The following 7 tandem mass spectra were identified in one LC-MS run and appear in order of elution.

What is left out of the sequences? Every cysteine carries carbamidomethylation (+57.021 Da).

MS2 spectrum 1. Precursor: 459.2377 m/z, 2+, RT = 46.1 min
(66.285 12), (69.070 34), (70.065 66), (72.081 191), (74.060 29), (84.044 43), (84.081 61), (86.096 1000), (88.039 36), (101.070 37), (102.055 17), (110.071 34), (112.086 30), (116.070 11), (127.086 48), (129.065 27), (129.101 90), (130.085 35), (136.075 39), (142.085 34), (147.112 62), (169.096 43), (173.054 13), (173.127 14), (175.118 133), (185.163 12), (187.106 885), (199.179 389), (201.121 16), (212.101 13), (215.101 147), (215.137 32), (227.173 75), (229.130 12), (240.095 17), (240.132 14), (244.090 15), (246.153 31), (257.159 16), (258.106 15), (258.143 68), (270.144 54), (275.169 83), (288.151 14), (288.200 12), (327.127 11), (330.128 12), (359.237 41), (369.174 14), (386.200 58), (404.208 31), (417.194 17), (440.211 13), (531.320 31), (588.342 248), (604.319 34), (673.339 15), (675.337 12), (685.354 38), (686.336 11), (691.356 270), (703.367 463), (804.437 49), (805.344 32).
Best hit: DVDGATLAR
Estimated confidence: 99%
Other possibilities: none close
Formula: C37H64N12O15
Theoretical neutral mass: 916.4614 Da
Precursor mass error: -0.6 ppm
Intensity explained: 64%
Precursor neutral mass: 916.461 Da
Order taken from the database: D1-V2, A5-T6
Interpreted peaks:
72.081,imm(V)
74.060,imm(T)
86.096,imm(L/I)
88.039,a1
101.070,int(GA-CO)
112.086,imm(R-NH3)
129.065,int(GA)
173.054,int(DG)
175.118,y1
187.106,a2
215.101,b2
215.137,int(TL)
229.130,y2-NH3
244.090,int(DGA)
246.153,y2
257.159,y5-H2O++
330.128,b3
359.237,y3
531.320,y5
588.342,y6
685.354,y7-H2O
686.336,y7-NH3
703.367,y7

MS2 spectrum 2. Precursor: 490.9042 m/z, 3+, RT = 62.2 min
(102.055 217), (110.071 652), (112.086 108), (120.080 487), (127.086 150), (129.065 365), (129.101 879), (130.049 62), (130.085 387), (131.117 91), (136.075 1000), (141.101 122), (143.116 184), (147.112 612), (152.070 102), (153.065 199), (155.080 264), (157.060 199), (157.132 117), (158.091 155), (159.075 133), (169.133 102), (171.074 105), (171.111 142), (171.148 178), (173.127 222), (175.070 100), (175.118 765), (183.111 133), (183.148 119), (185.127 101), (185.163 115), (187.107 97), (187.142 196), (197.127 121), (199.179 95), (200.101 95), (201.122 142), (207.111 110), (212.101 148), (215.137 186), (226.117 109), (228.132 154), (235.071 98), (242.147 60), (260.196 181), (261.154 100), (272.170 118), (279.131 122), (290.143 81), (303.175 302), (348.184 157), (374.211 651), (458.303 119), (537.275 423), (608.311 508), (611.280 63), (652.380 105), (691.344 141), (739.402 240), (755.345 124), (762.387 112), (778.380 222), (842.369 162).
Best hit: AGAGSATLSM[Oxidation]AYAGAR
Estimated confidence: 99%
Other possibilities: none close
Formula: C60H99N19O22S
Theoretical neutral mass: 1469.6933 Da
Precursor mass error: -1.7 ppm
Intensity explained: 36%
Precursor neutral mass: 1469.691 Da
Order taken from the database: A1-G2, G4-L8, G14-A15
Interpreted peaks:
112.086,imm(R-NH3)
129.065,b2
136.075,imm(Y)
158.091,y1-NH3
175.118,y1
200.101,b3
303.175,y3
374.211,y4
537.275,y5
608.311,y6
691.344,y7-CH4SO
755.345,y7
778.380,y8-CH4SO
842.369,y8

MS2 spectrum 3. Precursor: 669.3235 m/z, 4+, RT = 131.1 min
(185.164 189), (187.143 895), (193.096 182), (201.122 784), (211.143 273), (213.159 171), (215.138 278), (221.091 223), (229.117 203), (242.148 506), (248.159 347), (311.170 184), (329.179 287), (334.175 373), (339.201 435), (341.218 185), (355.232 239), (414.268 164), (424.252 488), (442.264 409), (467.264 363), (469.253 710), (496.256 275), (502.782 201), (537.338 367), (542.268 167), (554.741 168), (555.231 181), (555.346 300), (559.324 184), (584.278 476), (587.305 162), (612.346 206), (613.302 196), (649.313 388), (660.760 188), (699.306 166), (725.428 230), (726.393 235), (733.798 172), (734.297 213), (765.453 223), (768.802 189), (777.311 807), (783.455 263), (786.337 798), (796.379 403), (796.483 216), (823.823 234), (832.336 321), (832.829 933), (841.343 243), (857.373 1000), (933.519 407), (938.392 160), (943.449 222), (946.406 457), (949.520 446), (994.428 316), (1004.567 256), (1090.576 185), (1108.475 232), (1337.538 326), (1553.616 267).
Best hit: TVAGIIVEPIQSEGGDNHASDDFFR
Estimated confidence: 99%
Other possibilities: none close
Formula: C116H176N32O41
Theoretical neutral mass: 2673.2671 Da
Precursor mass error: -0.8 ppm
Intensity explained: 64%
Precursor neutral mass: 2673.265 Da
Order taken from the database: T1-V2, A3-G4, V7-E8, P9-I10, G14-D16, F23-R25
Interpreted peaks:
185.164,int(IV-CO)
201.122,b2
211.143,int(PI)
213.159,int(IV)
229.117,int(VE)
242.148,int(IQ)
311.170,b4-H2O
329.179,b4
339.201,int(PIQ)
341.218,int(VAGI)
355.232,int(AGII)
414.268,a5
424.252,b5-H2O
442.264,b5
469.253,y3
537.338,b6-H2O
554.741,y9++
555.346,b6
584.278,y4
660.760,y12-NH3++
699.306,y5
733.798,y13++
734.297,y13++ isotope
765.453,b8-H2O
768.802,y14-NH3++
777.311,y14++
783.455,b8
786.337,y6
832.336,y15-H2O++
832.829,y15-NH3++
841.343,y15++
857.373,y7
946.406,y17++
994.428,y8
1108.475,y9
1337.538,y12
1553.616,y14

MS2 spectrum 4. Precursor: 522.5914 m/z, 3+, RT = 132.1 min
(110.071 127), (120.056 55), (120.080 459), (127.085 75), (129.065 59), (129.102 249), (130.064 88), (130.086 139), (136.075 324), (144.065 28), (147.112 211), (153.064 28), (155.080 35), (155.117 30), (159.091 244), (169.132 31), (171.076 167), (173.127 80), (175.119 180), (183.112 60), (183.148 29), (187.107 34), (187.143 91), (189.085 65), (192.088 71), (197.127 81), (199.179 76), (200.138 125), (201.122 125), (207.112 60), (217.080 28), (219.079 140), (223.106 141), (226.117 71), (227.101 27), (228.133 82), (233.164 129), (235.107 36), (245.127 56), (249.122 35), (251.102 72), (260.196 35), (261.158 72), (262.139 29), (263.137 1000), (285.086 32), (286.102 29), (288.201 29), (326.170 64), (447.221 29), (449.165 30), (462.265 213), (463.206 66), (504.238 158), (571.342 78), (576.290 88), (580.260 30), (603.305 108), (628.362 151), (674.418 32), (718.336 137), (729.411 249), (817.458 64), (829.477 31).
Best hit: NISFTVWDVGGQDK
Estimated confidence: 95%
Other possibilities: none close
Formula: C70H104N18O23
Theoretical neutral mass: 1564.7522 Da
Precursor mass error: +0.1 ppm
Intensity explained: 28%
Precursor neutral mass: 1564.752 Da
Order taken from the database: N1-I2, S3-W7, G11-Q12
Interpreted peaks:
120.080,imm(F)
129.102,y1-H2O
130.086,y1-NH3
147.112,y1
159.091,imm(W)
200.138,a2
228.133,b2
262.139,y2
447.221,y4
504.238,y5
603.305,y6
718.336,y7

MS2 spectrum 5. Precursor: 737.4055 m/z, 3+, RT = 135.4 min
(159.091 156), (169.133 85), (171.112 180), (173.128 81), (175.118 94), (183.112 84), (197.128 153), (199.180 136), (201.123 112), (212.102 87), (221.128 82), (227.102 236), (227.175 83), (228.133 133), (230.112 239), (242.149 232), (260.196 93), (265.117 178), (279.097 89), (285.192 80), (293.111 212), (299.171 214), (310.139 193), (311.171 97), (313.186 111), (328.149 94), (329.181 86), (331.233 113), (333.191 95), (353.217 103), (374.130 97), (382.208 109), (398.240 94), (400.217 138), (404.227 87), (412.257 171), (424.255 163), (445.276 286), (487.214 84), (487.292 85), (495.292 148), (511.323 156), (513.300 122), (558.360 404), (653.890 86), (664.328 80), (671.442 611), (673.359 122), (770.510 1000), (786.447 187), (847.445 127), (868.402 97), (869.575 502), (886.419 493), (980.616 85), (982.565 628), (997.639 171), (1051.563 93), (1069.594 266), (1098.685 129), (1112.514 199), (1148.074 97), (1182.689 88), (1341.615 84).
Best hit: LGAASLGSNDPETQVVLINAIK
Estimated confidence: 99%
Other possibilities: none close
Formula: C96H164N26O33
Theoretical neutral mass: 2209.1954 Da
Precursor mass error: -0.3 ppm
Intensity explained: 67%
Precursor neutral mass: 2209.195 Da
Order taken from the database: L1-G2, G7-D10, P11-E12, I21-K22
Interpreted peaks:
171.112,b2
173.128,int(SL-CO)
183.112,int(SL-H2O)
199.180,int(LI-CO)
201.123,int(SL)
212.102,int(TQ-H2O)
227.102,int(PE)
227.175,int(LI)
228.133,int(QV)
230.112,int(TQ)
242.149,b3
260.196,y2
285.192,a4
299.171,int(INA)
310.139,int(PET-H2O)
311.171,int(TQV-H2O)
313.186,b4
328.149,int(PET)
329.181,int(TQV)
331.233,y3
374.130,int(GSND)
382.208,b5-H2O
400.217,b5
412.257,int(LINA)
445.276,y4
495.292,b6-H2O
513.300,b6
558.360,y5
653.890,y12-H2O++
671.442,y6
770.510,y7
869.575,y8
886.419,b10
980.616,y9-NH3
997.639,y9
1098.685,y10
1112.514,b12
1341.615,b14

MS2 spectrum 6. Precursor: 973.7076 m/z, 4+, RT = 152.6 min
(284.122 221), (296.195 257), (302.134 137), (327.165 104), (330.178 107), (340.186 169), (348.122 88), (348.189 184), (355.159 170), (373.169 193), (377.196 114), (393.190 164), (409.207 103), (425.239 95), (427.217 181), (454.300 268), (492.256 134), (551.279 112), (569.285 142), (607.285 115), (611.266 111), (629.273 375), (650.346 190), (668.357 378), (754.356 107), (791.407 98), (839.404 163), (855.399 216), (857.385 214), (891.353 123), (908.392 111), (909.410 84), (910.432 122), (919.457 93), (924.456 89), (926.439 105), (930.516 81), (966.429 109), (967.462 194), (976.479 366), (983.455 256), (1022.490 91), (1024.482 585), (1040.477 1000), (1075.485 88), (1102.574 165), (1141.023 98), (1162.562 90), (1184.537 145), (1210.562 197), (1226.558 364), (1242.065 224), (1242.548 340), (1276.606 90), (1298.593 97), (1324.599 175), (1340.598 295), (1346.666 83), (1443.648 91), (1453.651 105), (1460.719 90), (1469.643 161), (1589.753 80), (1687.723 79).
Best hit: ETAAPVVPELSSDIDSSNFDDIEDDKGDVETFPIPK
Estimated confidence: 90%
Other possibilities: none close
Formula: C169H259N39O66
Theoretical neutral mass: 3890.8109 Da
Precursor mass error: -2.5 ppm
Intensity explained: 44%
Precursor neutral mass: 3890.801 Da
Order taken from the database: E1-A3, P5-V6, P8-D13, S17-N18, F19-I22, D24-K26, G27-D28, V29-F32, P33-K36
Interpreted peaks:
284.122,b3-H2O
296.195,int(PVV)
302.134,b3
340.186,int(PEL)
355.159,b4-H2O
373.169,b4
425.239,int(VVPE)
427.217,int(PELS)
454.300,y4
551.279,b6-H2O
569.285,b6
629.273,int(PELSSD)
650.346,b7-H2O
668.357,b7
930.516,y8
1040.477,y18++
1075.485,y29+++
1102.574,y10
1141.023,y20++
1184.537,y21++
1242.065,y22++
1298.593,y23++
1460.719,y13
1589.753,y14
Apparently also in the isolation window: LFSMENWGGATFDVAM[Oxidation]R, charge 2, m/z 974.44; its peaks: b3 348.189, y3 393.190, y4 492.256, y5 607.285, y7 855.399, b7 908.392, y8 926.439, y9 983.455, y11 1226.558, y12 1340.598, y13 1469.643

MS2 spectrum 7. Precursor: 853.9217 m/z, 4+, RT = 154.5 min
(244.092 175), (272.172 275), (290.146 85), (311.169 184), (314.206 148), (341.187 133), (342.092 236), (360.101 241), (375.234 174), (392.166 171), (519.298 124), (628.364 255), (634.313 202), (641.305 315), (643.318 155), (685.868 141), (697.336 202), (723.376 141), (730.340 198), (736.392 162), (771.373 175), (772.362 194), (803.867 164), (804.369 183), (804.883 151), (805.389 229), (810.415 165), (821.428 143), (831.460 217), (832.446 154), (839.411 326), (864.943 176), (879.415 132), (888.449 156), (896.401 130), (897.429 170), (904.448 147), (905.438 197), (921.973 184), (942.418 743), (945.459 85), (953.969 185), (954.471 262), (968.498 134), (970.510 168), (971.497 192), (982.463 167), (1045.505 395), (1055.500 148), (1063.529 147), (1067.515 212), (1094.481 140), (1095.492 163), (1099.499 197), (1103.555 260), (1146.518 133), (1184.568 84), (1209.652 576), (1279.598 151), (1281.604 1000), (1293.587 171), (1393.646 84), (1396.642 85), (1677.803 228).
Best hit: IKVDEFVTGNLSFDQINQAFDLM[Oxidation]HSGDSIR
Estimated confidence: 90%
Other possibilities: none close
Formula: C149H230N40O50S
Theoretical neutral mass: 3411.6405 Da
Precursor mass error: +5.0 ppm
Intensity explained: 11%
Precursor neutral mass: 3411.658 Da
Order taken from the database: I1-V7, T8-I16, N17-A19, D21-M23, S25-D27, S28-R30
Interpreted peaks:
375.234,y3
634.313,y6
771.373,y7
803.867,y14++
804.369,y14++ isotope
831.460,b7
1146.518,y10
1293.587,y11

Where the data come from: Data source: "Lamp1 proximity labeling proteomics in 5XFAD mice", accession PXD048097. The sample derives from Mus musculus. Experimental condition: treatment: proximity labeling with Lamp1 bait. The enzyme used for digestion was trypsin. Mass spectrometer Q Exactive, fragmentation HCD.